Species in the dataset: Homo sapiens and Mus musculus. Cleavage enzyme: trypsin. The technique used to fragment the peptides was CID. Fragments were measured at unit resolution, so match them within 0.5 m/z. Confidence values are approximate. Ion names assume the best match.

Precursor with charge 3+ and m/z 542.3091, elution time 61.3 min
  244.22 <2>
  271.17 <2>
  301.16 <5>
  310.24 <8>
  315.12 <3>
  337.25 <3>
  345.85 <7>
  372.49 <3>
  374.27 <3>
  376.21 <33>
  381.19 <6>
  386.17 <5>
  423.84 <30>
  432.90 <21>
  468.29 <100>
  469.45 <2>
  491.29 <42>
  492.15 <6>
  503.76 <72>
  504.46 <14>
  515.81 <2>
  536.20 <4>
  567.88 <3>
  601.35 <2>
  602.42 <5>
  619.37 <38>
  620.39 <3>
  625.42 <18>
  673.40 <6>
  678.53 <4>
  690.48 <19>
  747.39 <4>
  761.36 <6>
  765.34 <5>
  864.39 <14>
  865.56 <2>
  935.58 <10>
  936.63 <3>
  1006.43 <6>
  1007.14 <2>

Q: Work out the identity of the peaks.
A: 468.29 b7^2; 503.76 b8^2; 491.29 y2; 619.37 y3; 376.21 y1; 423.84 b6-H2O^2; 432.90 b6^2; 690.48 y4; 625.42 b10^2; 864.39 b6; 935.58 b7; 310.24 y3^2; 345.85 y4^2; 492.15 y2 iso1; 381.19 y5^2; 761.36 y5; 1006.43 b8; 673.40 y4-NH3; 765.34 b5; 678.53 b4; 747.39 b5-H2O; 620.39 y3 iso1; 374.27 b5-H2O^2; 567.88 b9^2; 936.63 b7 iso1; 865.56 b6 iso1; 601.35 y3-H2O

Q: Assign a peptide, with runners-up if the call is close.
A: [TMT6plex]-GMFLSVAAQDK[TMT6plex] [0.99]

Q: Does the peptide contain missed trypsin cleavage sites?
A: Count: 0.